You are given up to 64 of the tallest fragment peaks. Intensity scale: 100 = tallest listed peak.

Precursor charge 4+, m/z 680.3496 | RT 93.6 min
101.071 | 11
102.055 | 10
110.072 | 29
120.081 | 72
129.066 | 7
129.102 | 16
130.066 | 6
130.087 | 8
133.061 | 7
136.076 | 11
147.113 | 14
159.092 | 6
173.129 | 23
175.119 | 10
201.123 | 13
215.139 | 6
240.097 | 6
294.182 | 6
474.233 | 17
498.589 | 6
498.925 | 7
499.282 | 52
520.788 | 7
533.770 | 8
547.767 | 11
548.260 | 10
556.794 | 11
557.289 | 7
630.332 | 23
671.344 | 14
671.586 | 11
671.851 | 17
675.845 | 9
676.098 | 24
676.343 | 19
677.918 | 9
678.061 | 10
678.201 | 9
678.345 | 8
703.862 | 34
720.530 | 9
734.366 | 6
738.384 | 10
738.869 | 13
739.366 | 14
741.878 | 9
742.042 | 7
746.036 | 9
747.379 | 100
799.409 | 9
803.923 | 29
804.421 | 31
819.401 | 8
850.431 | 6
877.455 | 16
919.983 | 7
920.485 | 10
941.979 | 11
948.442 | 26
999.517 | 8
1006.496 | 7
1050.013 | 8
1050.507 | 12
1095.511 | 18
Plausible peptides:
- QQILHSEEFLSFFDHSTRIVER: almost certain
Modified residues: none; Chemical formula: C122H184N34O37; Monoisotopic mass: 2717.3562 Da; Error: +4.8 ppm; From protein: Cytoplasmic dynein 1 intermediate chain 2 (Dync1i2, O88487); Position in protein: 188-209; Neutral mass: 2717.369 Da
Ion assignments:
y12++	747.379
immonium F	120.081
y8++	499.282
y11++	703.862
y13++ isotope	804.421
immonium H	110.072
y13++	803.923
b8-NH3+	948.442
precursor-NH3++++	676.098
y10++	630.332
internal-LS-CO	173.129
precursor-NH3++++ isotope	676.343
b9-NH3+	1095.511
b8-H2O++	474.233
y14++	877.455
y12-NH3++ isotope	739.366
internal-LS	201.123
y12-NH3++	738.869
y17++ isotope	1050.507
y15++	941.979
b9-H2O++	547.767
y9++	556.794
a1+	101.071
y1+	175.119
b9-NH3++	548.260
immonium E	102.055
y18+++	746.036
precursor-H2O++++	675.845
b7-NH3+	819.401
y17++	1050.013
y16++	1006.496
y12+++ isotope	498.925
b2-NH3+	240.097
y12+++	498.589

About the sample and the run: The biological source of the sample is Mus musculus. The sample: strain: C57BL/10J; extract: SDS lysate, MED FASP LysC and trypsin digest. Digested with trypsin. MS/MS on Q Exactive HF, fragmentation by HCD.